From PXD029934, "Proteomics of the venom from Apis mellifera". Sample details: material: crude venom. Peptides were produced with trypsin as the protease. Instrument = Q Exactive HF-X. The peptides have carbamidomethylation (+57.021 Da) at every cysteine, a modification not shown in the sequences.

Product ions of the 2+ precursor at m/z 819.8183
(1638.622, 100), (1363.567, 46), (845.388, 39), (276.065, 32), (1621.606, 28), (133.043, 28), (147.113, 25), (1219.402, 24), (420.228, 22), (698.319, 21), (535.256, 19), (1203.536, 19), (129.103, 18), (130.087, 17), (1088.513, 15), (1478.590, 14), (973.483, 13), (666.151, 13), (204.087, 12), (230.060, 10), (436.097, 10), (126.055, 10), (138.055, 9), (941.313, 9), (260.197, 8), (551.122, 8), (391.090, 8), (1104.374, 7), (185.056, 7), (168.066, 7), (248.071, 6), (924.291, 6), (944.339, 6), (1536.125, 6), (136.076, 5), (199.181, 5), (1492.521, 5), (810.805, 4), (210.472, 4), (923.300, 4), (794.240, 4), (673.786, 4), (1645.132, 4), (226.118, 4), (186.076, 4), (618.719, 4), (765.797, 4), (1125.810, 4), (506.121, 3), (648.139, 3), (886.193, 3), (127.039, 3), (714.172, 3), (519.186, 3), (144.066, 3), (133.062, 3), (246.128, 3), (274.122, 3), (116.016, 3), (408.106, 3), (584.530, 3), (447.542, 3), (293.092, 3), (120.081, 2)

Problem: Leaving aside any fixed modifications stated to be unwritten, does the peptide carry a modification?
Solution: No modification to report.

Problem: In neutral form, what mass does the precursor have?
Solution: It comes to 1637.622 Da, via (m/z − 1.00728) × 2.

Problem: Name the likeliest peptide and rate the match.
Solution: CDCDDKFYDCLK
Reliability: confident

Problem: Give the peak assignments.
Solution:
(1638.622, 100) precursor, (1363.567, 46) y(10), (845.388, 39) y(6), (276.065, 32) b(2), (1621.606, 28) ?, (133.043, 28) a(1), (147.113, 25) y(1), (1219.402, 24) b(9), (420.228, 22) y(3), (698.319, 21) y(5), (535.256, 19) y(4), (1203.536, 19) y(9), (129.103, 18) y(1)-H2O, (130.087, 17) y(1)-NH3, (1088.513, 15) y(8), (1478.590, 14) y(11), (973.483, 13) y(7), (666.151, 13) b(5), (204.087, 12) ?, (230.060, 10) ?, (436.097, 10) b(3), (126.055, 10) ?, (138.055, 9) ?, (941.313, 9) b(7), (260.197, 8) y(2), (551.122, 8) b(4), (391.090, 8) int(DCD), (1104.374, 7) b(8), (185.056, 7) ?, (168.066, 7) ?, (248.071, 6) a(2), (924.291, 6) b(7)-NH3, (944.339, 6) ?, (1536.125, 6) ?, (136.076, 5) immonium Y, (199.181, 5) ?, (1492.521, 5) b(11), (810.805, 4) precursor-H2O 2+, (210.472, 4) ?, (923.300, 4) b(7)-H2O, (794.240, 4) b(6), (673.786, 4) ?, (1645.132, 4) ?, (226.118, 4) ?, (186.076, 4) ?, (618.719, 4) ?, (765.797, 4) ?, (1125.810, 4) ?, (506.121, 3) int(DCDD), (648.139, 3) b(5)-H2O, (886.193, 3) ?, (127.039, 3) ?, (714.172, 3) ?, (519.186, 3) int(CDDK), (144.066, 3) ?, (133.062, 3) ?, (246.128, 3) int(CL-CO), (274.122, 3) int(CL), (116.016, 3) ?, (408.106, 3) a(3), (584.530, 3) ?, (447.542, 3) ?, (293.092, 3) ?, (120.081, 2) immonium F